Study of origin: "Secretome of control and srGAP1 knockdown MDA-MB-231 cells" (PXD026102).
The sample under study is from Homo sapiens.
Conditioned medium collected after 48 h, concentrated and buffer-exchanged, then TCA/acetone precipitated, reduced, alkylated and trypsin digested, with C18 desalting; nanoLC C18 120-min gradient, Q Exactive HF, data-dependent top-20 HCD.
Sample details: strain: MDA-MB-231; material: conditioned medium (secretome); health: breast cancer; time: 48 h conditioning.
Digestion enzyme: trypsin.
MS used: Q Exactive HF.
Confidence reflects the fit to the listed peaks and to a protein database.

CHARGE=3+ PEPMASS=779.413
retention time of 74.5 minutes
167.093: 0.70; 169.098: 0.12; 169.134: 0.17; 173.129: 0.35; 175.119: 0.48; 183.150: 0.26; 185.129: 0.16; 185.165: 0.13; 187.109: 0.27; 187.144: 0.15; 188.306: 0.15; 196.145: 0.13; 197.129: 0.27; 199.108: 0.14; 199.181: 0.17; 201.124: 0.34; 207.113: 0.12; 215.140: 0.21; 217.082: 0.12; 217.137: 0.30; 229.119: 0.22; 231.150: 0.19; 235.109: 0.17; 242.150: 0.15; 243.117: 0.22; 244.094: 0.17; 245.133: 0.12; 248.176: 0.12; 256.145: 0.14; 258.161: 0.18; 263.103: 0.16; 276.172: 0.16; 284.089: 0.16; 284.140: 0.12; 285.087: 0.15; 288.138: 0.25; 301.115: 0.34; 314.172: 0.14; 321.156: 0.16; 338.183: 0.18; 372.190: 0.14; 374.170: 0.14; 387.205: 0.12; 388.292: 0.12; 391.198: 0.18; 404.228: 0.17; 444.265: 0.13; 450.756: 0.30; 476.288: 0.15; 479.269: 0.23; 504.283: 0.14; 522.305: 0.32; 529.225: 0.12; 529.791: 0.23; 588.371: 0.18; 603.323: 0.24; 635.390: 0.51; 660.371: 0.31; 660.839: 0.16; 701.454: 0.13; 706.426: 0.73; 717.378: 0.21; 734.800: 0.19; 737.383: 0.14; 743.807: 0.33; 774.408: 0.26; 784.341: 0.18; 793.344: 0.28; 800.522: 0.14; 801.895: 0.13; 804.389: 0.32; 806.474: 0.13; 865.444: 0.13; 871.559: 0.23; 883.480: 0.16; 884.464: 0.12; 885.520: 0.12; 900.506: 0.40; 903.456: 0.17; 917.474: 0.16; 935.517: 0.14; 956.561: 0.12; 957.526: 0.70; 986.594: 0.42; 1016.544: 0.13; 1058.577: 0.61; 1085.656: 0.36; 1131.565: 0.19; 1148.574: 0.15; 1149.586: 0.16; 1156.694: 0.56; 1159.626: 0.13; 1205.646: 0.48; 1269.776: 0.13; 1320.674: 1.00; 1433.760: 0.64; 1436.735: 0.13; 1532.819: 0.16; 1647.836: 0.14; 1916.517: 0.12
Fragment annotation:
| m/z | ion |
|---|---|
| 175.119 | y1 |
| 338.183 | y2 |
| 522.305 | y4 |
| 635.390 | y5 |
| 706.426 | y6 |
| 900.506 | y7 |
| 450.756 | y7(2+) |
| 957.526 | y8 |
| 479.269 | y8(2+) |
| 1058.577 | y9 |
| 529.791 | y9(2+) |
| 1205.646 | y10 |
| 603.323 | y10(2+) |
| 1320.674 | y11 |
| 660.839 | y11(2+) |
| 1433.760 | y12 |
| 717.378 | y12(2+) |
| 1532.819 | y13 |
| 1647.836 | y14 |
| 276.172 | b2 |
| 391.198 | b3 |
| 504.283 | b4 |
| 804.389 | b7 |
| 903.456 | b8 |
| 1016.544 | b9 |
| 1131.565 | b10 |
| 321.156 | y2-NH3 |
| 883.480 | y7-NH3 |
| 258.161 | b2-H2O |
| 374.170 | b3-NH3 |
| 248.176 | a2 |
| 476.288 | a4 |
| 185.129 | internal AL |
| 201.124 | internal DL-CO |
| 229.119 | internal DL |
| 235.109 | internal FD-CO |
| 244.094 | internal QD |
| 263.103 | internal FD |
| 301.115 | internal GQD |
Ranked matches:
- KFDLGQDVIDFTGH[Carbamidomethyl]ALALYR (highly likely, 90%)
Theoretical neutral mass: 2335.1961 Da
Bonds covered: 16 of 19
Measured neutral mass: 2335.217 Da
Stretches of unproven order: K1-F2, G5-Q6, A17-L18